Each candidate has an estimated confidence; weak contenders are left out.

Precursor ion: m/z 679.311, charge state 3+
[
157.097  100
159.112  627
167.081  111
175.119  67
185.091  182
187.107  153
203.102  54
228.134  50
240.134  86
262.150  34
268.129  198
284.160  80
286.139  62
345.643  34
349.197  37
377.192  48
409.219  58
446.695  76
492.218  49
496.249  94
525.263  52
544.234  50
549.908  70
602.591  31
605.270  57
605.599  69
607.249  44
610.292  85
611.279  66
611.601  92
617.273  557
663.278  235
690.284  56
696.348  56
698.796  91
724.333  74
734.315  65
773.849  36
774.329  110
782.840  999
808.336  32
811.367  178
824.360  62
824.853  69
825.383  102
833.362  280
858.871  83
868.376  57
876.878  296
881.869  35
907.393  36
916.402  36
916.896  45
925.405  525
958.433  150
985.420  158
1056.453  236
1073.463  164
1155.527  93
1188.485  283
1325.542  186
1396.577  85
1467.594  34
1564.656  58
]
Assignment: SVPSTPAAHDDFSNNSFSR, 99%
Modifications: none
Molecular formula: C86H126N26O32
Calculated mass: 2034.9031 Da
Bonds covered: 17 of 18
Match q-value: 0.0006
Order not fixed by the main ion series: S1-V2
Assigned peaks:
[
157.097  100 int. PS-CO
159.112  627 a2
167.081  111 int. PS-H2O
175.119  67 y1
185.091  182 int. PS
187.107  153 b2
203.102  54 none
228.134  50 none
240.134  86 int. PAA
262.150  34 y2
268.129  198 int. PST-H2O
284.160  80 b3
286.139  62 int. PST
345.643  34 none
349.197  37 none
377.192  48 int. PAAH
409.219  58 y3
446.695  76 none
492.218  49 int. PAAHD
496.249  94 y4
525.263  52 int. PSTPAA
544.234  50 none
549.908  70 none
602.591  31 none
605.270  57 none
605.599  69 none
607.249  44 int. PAAHDD
610.292  85 y5
611.279  66 none
611.601  92 none
617.273  557 y17+++
663.278  235 y11++
690.284  56 y12-NH3++
696.348  56 none
698.796  91 y12++
724.333  74 y6
734.315  65 y13++
773.849  36 none
774.329  110 y14-NH3++
782.840  999 y14++
808.336  32 none
811.367  178 y7
824.360  62 y15-H2O++
824.853  69 y15-NH3++
825.383  102 none
833.362  280 y15++
858.871  83 none
868.376  57 none
876.878  296 y16++
881.869  35 none
907.393  36 none
916.402  36 y17-H2O++
916.896  45 y17-NH3++
925.405  525 y17++
958.433  150 y8
985.420  158 none
1056.453  236 none
1073.463  164 y9
1155.527  93 none
1188.485  283 y10
1325.542  186 y11
1396.577  85 y12
1467.594  34 none
1564.656  58 y14
]

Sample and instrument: Biological source: Arabidopsis thaliana. Cleavage enzyme: trypsin.